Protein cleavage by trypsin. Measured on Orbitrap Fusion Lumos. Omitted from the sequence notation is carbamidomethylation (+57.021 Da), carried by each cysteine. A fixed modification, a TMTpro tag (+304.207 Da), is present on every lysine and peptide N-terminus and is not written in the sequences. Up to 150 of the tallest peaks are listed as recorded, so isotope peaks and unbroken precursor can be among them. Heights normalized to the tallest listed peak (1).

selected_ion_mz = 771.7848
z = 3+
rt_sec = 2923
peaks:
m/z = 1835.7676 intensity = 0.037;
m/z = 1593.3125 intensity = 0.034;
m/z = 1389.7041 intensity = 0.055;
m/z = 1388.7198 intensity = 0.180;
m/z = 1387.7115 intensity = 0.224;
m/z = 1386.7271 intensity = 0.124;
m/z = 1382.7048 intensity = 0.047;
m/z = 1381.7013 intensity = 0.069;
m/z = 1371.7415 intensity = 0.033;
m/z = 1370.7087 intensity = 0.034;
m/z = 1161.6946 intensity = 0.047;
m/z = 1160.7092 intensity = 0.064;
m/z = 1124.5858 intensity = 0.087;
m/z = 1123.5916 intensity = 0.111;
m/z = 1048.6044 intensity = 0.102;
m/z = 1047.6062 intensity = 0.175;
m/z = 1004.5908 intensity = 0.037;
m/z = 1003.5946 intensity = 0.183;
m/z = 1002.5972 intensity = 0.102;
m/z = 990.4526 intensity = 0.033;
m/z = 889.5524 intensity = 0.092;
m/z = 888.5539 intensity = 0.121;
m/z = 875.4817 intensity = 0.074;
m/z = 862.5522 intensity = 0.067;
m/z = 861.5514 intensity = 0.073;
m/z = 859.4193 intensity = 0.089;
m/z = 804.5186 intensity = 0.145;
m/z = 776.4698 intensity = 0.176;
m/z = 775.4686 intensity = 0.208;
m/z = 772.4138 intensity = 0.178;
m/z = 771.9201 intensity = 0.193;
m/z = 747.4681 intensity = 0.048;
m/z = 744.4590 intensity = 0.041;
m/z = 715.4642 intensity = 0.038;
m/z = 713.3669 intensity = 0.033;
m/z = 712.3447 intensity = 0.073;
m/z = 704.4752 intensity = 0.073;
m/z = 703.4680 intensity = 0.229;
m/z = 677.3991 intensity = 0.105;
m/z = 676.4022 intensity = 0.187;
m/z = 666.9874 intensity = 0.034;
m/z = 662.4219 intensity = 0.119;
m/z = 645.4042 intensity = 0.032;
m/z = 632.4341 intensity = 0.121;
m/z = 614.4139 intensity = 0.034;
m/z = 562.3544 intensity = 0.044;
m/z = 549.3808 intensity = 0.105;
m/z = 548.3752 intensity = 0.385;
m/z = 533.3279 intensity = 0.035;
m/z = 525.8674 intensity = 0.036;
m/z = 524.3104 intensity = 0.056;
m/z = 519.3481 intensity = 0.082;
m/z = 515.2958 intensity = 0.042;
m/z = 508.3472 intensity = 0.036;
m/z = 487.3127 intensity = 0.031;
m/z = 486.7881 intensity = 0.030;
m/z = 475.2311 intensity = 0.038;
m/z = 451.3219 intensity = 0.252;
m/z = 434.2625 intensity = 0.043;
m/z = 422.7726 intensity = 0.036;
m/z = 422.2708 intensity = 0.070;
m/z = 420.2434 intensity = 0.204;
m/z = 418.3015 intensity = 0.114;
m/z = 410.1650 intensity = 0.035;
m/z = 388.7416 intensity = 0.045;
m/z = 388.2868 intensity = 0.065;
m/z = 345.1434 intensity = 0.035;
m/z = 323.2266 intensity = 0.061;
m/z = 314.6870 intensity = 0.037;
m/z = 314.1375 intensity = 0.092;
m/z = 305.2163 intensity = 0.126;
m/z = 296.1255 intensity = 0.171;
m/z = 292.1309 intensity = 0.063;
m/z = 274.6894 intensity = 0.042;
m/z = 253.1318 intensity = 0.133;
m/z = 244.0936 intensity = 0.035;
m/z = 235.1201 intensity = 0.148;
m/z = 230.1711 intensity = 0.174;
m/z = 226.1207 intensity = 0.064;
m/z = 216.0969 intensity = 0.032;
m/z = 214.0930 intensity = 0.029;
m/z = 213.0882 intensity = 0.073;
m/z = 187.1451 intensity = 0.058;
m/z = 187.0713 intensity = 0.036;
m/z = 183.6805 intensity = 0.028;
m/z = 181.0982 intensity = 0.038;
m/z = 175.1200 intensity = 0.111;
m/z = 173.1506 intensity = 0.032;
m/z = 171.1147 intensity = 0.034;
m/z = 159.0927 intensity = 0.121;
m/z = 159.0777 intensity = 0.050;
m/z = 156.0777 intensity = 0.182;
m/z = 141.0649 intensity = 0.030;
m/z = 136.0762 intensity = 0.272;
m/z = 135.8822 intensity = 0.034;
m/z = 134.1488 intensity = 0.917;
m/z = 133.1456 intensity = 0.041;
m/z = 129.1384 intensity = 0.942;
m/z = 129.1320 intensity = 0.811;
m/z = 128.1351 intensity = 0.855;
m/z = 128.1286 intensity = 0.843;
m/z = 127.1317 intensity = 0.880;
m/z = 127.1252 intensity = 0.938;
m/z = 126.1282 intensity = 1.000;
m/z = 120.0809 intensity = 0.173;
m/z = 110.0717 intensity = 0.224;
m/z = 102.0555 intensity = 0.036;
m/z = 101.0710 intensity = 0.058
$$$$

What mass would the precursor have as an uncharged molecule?
Mass (neutral) 2312.333 Da, computed as (m/z − 1.00728) × 3.

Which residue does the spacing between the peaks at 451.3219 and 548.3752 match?
A difference of 97.0533 is observed; it matches proline (P), residue mass 97.0528.

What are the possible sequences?
ITLATGEGLYQSINPK - 99%

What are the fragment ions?
451.32: y1
548.38: y2
274.69: y2^2
662.42: y3
418.30: b1
519.35: b2
632.43: b3
703.47: b4
804.52: b5
1047.61: b8
244.09: int(GEG)
345.14: int(TGEG)
101.07: immonium Q
102.06: immonium E
136.08: immonium Y
305.22: cleaved tag
126.13: reporter
127.13: reporter
127.13: reporter
128.13: reporter
128.14: reporter
129.13: reporter
129.14: reporter
133.15: reporter
134.15: reporter
549.38: y2+i
704.48: b4+i
1048.60: b8+i

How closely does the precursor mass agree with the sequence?
Calc. m/z 771.7818, error +3.8 ppm.

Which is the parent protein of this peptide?
Rieske domain-containing protein (Rfesd, Q8K2P6), residues 87 to 102.